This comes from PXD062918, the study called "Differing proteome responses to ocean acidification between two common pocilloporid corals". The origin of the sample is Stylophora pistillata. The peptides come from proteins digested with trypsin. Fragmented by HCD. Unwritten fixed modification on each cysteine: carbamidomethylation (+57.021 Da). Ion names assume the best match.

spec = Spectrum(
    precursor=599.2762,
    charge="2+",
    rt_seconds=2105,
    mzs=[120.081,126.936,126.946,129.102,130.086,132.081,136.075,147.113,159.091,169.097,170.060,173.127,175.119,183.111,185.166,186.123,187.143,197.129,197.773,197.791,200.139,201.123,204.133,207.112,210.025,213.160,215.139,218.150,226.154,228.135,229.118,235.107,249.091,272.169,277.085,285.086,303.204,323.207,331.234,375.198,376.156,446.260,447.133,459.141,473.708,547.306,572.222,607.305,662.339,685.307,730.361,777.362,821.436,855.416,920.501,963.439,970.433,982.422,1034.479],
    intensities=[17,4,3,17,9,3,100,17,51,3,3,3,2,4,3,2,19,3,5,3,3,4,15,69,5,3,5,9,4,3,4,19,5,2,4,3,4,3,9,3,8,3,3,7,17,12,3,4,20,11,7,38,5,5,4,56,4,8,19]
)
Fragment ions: y1 (147.113) | y2 (218.150) | y3 (331.234) | y4 (446.260) | y5 (547.306) | y6 (662.339) | y7 (777.362) | y8 (963.439) | y9 (1034.479) | b2 (235.107) | y1-H2O (129.102) | y1-NH3 (130.086) | y2-H2O (200.139) | y2-NH3 (201.123) | y8-NH3^2 (473.708) | a2 (207.112) | internal DL (229.118) | internal DDTD (447.133) | imm Y (136.075) | imm W (159.091)
Putative peptide: YAWDDTDLAK
Posterior probability: 0.99
Modified residues: none; Monoisotopic mass: 1196.5350 Da; Precursor mass error: +2.4 ppm; Bond coverage: 9 of 9; Protein match: DUF885 domain-containing protein (AWC38_SpisGene3394, A0A2B4STB7); Protein positions: 708-717